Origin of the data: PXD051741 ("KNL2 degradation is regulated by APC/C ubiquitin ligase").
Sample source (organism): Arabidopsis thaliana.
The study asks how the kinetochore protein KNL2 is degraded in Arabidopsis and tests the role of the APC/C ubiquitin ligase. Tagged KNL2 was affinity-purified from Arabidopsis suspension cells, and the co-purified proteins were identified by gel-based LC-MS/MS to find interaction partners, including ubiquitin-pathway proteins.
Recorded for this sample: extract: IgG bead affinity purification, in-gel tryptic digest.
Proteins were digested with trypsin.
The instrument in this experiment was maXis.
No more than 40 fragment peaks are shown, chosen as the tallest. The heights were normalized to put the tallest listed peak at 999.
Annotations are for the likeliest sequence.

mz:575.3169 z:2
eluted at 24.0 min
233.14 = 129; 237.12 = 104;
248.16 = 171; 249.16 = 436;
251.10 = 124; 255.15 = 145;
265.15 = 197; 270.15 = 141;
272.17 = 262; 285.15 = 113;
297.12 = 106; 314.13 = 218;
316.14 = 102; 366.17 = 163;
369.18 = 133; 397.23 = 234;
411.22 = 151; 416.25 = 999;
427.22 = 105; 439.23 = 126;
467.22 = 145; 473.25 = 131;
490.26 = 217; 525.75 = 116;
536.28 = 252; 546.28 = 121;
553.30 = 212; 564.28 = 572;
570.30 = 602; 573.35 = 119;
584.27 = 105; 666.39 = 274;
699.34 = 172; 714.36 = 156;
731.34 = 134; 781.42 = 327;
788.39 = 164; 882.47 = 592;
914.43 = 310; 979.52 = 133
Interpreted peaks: {"248.16": "y2", "416.25": "y4", "553.30": "y5", "666.39": "y6", "781.42": "y7", "882.47": "y8", "979.52": "y9", "490.26": "y9^2", "536.28": "y5-NH3", "270.15": "internal PAT", "314.13": "internal PTD", "427.22": "internal IPTD", "467.22": "internal TDLH", "564.28": "internal PTDLH"}
Possible identities:
#1 GIPTDLHPATK: 99%
Modified residues: none | Molecular formula: C51H84N14O16 | Calculated monoisotopic mass: 1148.6190 Da | Bonds covered: 7 of 10 | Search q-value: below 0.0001 | Precursor neutral mass: 1148.619 Da | Residues the ladder does not order: G1-I2, P8-A9, T10-K11